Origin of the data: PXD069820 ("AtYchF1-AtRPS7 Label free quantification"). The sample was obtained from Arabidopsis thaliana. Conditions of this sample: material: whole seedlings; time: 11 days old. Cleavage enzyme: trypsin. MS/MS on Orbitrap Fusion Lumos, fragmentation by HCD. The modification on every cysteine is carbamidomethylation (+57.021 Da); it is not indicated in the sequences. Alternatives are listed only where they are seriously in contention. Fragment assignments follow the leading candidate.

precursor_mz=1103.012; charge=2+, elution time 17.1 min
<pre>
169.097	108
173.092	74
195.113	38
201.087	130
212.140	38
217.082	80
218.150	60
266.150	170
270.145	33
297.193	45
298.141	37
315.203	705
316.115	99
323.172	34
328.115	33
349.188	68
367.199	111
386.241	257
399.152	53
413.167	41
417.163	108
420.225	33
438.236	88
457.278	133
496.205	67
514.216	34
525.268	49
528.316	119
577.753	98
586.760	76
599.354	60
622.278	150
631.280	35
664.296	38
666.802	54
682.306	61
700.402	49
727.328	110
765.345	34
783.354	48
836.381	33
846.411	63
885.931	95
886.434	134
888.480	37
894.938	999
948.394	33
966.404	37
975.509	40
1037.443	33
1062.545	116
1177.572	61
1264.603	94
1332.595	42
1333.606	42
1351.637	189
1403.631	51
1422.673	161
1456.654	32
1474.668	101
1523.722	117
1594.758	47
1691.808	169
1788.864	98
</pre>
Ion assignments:
218.150,y2
315.203,y3
386.241,y4
457.278,y5
528.316,y6
599.354,y7
700.402,y8
888.480,y10
975.509,y11
1062.545,y12
1177.572,y13
1264.603,y14
1351.637,y15
1422.673,y16
1523.722,y17
1594.758,y18
1691.808,y19
846.411,y19++
1788.864,y20
894.938,y20++
201.087,b2
316.115,b3
417.163,b4
514.216,b5
682.306,b7
783.354,b8
297.193,y3-H2O
885.931,y20-H2O++
399.152,b4-H2O
496.205,b5-H2O
664.296,b7-H2O
765.345,b8-H2O
836.381,b9-H2O
173.092,a2
169.097,int PA
195.113,int PP
217.082,int DT
266.150,int PPA
270.145,int PAT
367.199,int TPPA
438.236,int PPATA
525.268,int PPATAS
886.434,y20-H2O++ isotope
Best candidate: AEDTPPATASSDSSSTTAAAAPAK
Match probability: 99%
Mods: none
Theoretical neutral mass: 2204.0081 Da
Bonds covered: 20 of 23
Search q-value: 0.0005
Measured neutral mass: 2204.009 Da
Cleavage: one end was not made by the enzyme
Residues the ladder does not order: A1-E2, S15-T16, A23-K24